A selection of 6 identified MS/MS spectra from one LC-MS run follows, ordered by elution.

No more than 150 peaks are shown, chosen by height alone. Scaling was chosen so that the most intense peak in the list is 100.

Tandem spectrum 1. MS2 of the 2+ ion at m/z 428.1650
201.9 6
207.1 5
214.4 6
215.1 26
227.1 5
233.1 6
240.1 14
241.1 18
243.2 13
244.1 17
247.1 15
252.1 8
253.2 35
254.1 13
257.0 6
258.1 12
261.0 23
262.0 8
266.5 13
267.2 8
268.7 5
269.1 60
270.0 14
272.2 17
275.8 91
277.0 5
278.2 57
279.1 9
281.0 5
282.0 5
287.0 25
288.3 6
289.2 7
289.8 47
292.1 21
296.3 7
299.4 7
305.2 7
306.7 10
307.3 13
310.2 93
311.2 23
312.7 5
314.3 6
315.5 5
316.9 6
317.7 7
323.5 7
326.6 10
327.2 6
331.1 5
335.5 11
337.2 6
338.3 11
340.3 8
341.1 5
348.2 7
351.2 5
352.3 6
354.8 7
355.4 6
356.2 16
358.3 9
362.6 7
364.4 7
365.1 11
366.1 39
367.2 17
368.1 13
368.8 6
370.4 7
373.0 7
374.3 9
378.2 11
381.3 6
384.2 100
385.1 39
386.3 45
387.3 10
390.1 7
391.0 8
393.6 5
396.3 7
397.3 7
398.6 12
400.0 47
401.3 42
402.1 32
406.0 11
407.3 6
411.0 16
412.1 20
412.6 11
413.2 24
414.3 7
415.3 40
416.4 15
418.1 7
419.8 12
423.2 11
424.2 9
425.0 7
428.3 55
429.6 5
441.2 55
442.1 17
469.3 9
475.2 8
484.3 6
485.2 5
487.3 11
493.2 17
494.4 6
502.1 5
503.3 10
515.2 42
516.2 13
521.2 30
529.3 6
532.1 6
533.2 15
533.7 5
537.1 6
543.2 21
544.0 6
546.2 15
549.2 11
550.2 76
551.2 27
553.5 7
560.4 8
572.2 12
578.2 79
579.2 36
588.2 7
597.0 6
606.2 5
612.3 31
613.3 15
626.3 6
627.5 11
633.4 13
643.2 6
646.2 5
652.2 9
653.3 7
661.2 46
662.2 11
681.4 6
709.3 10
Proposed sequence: GHDMHMQ (prob. 0.99)
Calculated mass: 854.3163 Da
Matched intensity: 20%
Bonds covered: 5 of 6
Measured neutral mass: 854.315 Da
Order not shown by the fragments: G1-H2
Assigned peaks: 278.2 [y2]; 292.1 [b3-H2O]; 310.2 [b3]; 415.3 [y3]; 416.4 [y3 isotope]; 441.2 [b4]; 442.1 [b4 isotope]; 529.3 [y4-NH3]; 546.2 [y4]; 578.2 [b5]; 579.2 [b5 isotope]; 661.2 [y5]; 662.2 [y5 isotope]; 709.3 [b6]

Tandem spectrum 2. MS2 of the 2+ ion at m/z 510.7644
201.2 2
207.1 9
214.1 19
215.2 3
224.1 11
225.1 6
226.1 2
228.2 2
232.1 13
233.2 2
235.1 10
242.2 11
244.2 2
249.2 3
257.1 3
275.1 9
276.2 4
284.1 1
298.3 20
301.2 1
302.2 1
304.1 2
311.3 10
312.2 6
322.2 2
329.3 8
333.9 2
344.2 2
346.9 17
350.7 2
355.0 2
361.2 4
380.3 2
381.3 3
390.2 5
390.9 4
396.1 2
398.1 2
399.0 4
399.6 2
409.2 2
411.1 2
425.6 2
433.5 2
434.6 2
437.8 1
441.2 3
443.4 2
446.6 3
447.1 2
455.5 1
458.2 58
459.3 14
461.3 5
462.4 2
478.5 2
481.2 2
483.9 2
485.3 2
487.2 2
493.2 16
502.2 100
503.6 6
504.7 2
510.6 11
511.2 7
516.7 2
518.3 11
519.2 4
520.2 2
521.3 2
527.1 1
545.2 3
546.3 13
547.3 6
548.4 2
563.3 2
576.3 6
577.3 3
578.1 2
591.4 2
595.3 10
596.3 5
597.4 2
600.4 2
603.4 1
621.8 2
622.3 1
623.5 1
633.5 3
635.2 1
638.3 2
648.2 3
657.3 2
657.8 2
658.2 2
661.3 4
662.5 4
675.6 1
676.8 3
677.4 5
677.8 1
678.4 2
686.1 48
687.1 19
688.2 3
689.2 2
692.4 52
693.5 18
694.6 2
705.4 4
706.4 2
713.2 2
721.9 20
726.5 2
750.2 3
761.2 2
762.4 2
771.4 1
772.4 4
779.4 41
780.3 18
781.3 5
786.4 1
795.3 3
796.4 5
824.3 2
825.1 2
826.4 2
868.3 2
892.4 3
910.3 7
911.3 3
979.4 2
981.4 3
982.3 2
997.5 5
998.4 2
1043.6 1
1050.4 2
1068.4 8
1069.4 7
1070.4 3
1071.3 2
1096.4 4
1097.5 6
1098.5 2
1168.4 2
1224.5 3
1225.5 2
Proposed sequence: QLSPHPEGR (prob. 0.99)
Calculated mass: 1019.5148 Da
Matched intensity: 50%
Bonds covered: 7 of 8
Measured neutral mass: 1019.514 Da
Order not shown by the fragments: G8-R9
Assigned peaks: 214.1 [y2-H2O or a2]; 224.1 [b2-H2O]; 232.1 [y2]; 242.2 [b2]; 298.3 [y5 2+]; 311.3 [b3-H2O]; 329.3 [b3]; 346.9 [y6 2+]; 361.2 [y3]; 441.2 [y4-NH3]; 458.2 [y4]; 459.3 [y4 isotope]; 502.2 [precursor-H2O 2+]; 546.3 [b5-NH3]; 547.3 [b5-NH3 isotope]; 595.3 [y5]; 596.3 [y5 isotope]; 692.4 [y6]; 693.5 [y6 isotope]; 772.4 [b7-NH3]; 779.4 [y7]; 780.3 [y7 isotope]; 892.4 [y8]

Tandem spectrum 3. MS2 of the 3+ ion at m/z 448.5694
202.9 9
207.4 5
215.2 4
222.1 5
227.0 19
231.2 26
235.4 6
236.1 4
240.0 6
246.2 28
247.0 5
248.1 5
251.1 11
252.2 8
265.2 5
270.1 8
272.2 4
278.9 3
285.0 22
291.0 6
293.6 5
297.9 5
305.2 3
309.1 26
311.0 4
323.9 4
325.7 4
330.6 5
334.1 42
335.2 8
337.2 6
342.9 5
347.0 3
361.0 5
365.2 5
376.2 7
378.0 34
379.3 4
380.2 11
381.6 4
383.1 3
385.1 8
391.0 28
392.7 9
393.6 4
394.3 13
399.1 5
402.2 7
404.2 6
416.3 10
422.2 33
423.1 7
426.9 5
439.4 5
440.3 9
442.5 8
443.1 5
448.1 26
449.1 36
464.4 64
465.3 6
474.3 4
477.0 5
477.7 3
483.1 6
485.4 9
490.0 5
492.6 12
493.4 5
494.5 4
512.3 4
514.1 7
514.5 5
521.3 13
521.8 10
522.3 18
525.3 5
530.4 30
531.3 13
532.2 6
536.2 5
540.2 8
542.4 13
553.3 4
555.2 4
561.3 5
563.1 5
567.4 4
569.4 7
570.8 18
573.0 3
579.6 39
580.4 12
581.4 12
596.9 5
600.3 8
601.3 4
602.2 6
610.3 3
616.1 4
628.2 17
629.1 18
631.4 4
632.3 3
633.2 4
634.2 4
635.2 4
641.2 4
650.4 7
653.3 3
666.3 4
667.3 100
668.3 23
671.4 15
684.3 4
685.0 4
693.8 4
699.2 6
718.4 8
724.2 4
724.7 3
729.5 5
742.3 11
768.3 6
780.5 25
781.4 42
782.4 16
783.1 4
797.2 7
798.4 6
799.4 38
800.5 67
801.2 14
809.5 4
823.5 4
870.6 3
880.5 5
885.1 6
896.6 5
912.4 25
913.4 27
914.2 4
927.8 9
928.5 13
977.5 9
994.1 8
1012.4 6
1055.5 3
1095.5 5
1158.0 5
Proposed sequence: SVDDFLHNGIVK (prob. 0.99)
Calculated mass: 1342.6881 Da
Matched intensity: 27%
Bonds covered: 9 of 11
Measured neutral mass: 1342.686 Da
Order not shown by the fragments: G9-I10, V11-K12
Assigned peaks: 246.2 [y2]; 334.1 [y6 2+]; 391.0 [y7 2+]; 416.3 [y4]; 464.4 [y8 2+]; 521.8 [y9 2+]; 530.4 [y5]; 531.3 [y5 isotope]; 579.6 [y10 2+]; 629.1 [y11 2+]; 667.3 [y6]; 668.3 [y6 isotope]; 780.5 [y7]; 928.5 [b8]

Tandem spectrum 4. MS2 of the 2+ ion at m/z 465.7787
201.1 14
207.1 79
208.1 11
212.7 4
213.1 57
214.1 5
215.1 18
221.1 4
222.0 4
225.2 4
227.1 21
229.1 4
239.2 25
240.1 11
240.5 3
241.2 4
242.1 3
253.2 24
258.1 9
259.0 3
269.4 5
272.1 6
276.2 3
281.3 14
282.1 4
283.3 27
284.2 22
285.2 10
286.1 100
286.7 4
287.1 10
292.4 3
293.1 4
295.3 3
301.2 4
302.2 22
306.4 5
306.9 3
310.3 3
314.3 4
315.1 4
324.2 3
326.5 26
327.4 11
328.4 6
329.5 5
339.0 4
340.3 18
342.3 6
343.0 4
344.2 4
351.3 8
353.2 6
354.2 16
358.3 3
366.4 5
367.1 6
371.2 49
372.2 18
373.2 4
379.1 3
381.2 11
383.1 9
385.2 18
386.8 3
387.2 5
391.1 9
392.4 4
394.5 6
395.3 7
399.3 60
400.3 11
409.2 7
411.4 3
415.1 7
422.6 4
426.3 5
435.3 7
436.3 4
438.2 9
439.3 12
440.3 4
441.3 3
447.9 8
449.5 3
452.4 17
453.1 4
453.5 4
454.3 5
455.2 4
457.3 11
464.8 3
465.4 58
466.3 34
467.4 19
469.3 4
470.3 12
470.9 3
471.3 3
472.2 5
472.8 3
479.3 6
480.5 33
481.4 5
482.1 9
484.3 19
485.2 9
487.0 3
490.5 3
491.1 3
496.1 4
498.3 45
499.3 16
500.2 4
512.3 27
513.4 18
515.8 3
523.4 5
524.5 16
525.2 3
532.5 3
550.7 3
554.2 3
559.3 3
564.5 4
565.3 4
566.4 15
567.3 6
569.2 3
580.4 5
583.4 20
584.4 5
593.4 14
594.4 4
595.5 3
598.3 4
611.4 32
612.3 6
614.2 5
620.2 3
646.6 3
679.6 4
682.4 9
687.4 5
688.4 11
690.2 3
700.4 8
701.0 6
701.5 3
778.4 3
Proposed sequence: LVLGDIITS (prob. 0.95)
Calculated mass: 929.5433 Da
Matched intensity: 17%
Bonds covered: 4 of 8
Taxon: Arabidopsis thaliana
Measured neutral mass: 929.543 Da
Order not shown by the fragments: L1-V2, L3-D5, T8-S9
Assigned peaks: 207.1 [y2]; 213.1 [b2]; 302.2 [y3-H2O]; 498.3 [b5]; 499.3 [b5 isotope]; 593.4 [b6-H2O]; 594.4 [b6-H2O isotope]; 611.4 [b6]; 612.3 [b6 isotope]

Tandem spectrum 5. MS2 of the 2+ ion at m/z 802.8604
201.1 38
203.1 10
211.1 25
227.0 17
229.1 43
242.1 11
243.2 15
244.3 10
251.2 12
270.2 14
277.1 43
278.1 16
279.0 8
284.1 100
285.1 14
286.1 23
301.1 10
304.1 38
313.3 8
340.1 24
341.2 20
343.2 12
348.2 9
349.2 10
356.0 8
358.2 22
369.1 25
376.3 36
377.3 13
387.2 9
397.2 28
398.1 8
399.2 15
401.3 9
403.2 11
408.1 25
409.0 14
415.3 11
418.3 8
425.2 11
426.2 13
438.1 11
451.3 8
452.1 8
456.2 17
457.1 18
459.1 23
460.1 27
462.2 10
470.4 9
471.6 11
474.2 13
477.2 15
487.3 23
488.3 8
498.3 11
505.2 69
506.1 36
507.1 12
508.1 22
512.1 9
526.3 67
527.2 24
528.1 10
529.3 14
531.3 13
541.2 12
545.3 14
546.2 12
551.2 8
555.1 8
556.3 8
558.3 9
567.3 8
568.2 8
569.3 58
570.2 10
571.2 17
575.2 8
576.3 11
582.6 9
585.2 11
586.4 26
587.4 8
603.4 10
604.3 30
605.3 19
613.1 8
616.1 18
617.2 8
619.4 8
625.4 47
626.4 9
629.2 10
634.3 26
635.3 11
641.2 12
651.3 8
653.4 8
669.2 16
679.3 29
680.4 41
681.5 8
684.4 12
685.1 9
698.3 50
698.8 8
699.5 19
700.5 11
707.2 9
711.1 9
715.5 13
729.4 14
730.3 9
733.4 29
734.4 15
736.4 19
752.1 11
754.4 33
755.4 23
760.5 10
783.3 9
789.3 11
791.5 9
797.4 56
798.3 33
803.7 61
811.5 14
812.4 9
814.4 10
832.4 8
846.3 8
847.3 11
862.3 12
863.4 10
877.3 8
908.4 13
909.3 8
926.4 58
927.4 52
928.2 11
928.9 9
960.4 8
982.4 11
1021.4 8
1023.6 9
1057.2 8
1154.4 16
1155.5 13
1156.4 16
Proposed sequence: GDPADLEVEPMFEVG (prob. 0.99)
Calculated mass: 1603.7076 Da
Matched intensity: 17%
Bonds covered: 8 of 14
Measured neutral mass: 1603.706 Da
Order not shown by the fragments: G1-P3, A4-D5, P10-M11, E13-G15
Assigned peaks: 242.1 [a3]; 270.2 [b3]; 304.1 [y3]; 313.3 [a4]; 438.1 [b5-H2O]; 451.3 [y4]; 456.2 [b5]; 541.2 [a6]; 551.2 [b6-H2O]; 569.3 [b6]; 570.2 [b6 isotope]; 679.3 [y6]; 698.3 [b7]; 797.4 [b8]; 798.3 [b8 isotope]; 908.4 [b9-H2O]; 909.3 [b9-H2O isotope]; 926.4 [b9]

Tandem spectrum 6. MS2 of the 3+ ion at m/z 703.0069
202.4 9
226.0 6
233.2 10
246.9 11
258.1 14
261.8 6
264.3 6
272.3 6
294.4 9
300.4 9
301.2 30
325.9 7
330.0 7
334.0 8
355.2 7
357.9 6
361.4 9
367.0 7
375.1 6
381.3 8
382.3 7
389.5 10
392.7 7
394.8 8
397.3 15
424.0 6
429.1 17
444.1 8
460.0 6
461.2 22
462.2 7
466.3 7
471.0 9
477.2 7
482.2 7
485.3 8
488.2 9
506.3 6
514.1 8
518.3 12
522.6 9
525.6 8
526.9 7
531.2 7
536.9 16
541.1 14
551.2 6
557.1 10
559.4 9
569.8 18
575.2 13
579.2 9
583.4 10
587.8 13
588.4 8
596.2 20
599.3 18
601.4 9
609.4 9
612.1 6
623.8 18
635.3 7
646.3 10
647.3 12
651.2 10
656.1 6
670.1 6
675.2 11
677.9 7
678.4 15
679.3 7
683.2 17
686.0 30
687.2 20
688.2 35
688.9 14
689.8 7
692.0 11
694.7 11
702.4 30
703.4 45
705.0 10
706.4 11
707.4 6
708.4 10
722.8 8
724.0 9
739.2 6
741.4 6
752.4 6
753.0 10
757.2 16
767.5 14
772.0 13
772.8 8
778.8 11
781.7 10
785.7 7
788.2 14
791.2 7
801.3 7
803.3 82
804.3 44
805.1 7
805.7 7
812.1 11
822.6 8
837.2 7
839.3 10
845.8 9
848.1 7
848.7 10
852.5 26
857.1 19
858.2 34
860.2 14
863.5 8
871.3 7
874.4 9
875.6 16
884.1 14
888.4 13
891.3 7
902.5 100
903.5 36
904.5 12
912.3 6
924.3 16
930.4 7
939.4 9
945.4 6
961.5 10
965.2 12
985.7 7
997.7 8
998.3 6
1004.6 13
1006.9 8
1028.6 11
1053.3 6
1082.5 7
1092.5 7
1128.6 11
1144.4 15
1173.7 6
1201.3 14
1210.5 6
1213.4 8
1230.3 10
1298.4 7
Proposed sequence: LADSNSTTNGNKDAENLVDK with an M+1 precursor (prob. 0.95)
Calculated mass: 2104.9873 Da
Matched intensity: 5%
Bonds covered: 1 of 19
Measured neutral mass: 2105.999 Da (M+1 peak)
Order not shown by the fragments: L1-N5, S6-K20
Assigned peaks: 272.3 [a3]; 803.3 [y15 2+]; 961.5 [b10 or y18 2+]

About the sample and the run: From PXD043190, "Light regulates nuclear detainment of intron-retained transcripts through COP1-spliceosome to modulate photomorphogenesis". Organism of origin: Arabidopsis thaliana. Sample details: genotype: DCS5 overexpression (YFP tag); treatment: immunoprecipitation bait DCS5 (YFP tag). Cleavage enzyme: trypsin. The peptide ions were fragmented by HCD; the mass spectrometer was Orbitrap Fusion. Fragment m/z values are accurate only to about 0.5.